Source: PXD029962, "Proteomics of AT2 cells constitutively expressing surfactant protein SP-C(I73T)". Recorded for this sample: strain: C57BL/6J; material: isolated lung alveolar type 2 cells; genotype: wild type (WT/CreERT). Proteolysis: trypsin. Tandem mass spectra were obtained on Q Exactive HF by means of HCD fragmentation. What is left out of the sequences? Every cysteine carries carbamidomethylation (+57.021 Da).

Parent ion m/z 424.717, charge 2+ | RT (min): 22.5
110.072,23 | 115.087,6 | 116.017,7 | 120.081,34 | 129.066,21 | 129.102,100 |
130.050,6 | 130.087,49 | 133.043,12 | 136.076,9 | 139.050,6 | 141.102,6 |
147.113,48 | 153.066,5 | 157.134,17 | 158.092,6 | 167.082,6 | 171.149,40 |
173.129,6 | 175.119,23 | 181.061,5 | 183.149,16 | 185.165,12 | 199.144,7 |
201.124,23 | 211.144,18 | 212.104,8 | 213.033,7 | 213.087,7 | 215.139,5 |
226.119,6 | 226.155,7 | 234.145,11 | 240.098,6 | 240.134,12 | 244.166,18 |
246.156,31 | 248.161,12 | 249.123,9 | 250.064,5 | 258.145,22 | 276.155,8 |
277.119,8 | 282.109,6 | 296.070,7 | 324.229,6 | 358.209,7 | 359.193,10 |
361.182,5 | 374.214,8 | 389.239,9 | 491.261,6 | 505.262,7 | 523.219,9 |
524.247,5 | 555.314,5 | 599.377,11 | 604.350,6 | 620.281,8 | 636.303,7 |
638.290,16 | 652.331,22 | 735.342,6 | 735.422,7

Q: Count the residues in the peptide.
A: Residues: 7.

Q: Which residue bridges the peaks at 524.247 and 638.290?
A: Difference 114.043, in line with asparagine (N) (residue mass 114.043).

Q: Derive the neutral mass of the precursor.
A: Evaluating 2 × (m/z − 1.00728) gives 847.419 Da.

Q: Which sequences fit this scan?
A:
- LPNYDAR: 0.99

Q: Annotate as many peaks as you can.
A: 136.076 = Y immonium, 158.092 = y1-NH3, 175.119 = y1, 183.149 = a2, 211.144 = b2, 246.156 = y2, 361.182 = y3, 524.247 = y4, 620.281 = y5-H2O, 638.290 = y5, 735.342 = y6

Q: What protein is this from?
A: DNA topoisomerase 2-beta (Top2b, Q64511), residues 873 to 879.

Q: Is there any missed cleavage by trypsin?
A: None.

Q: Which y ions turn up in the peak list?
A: y1, y2, y3, y4, y5 and y6.

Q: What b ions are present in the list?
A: b2.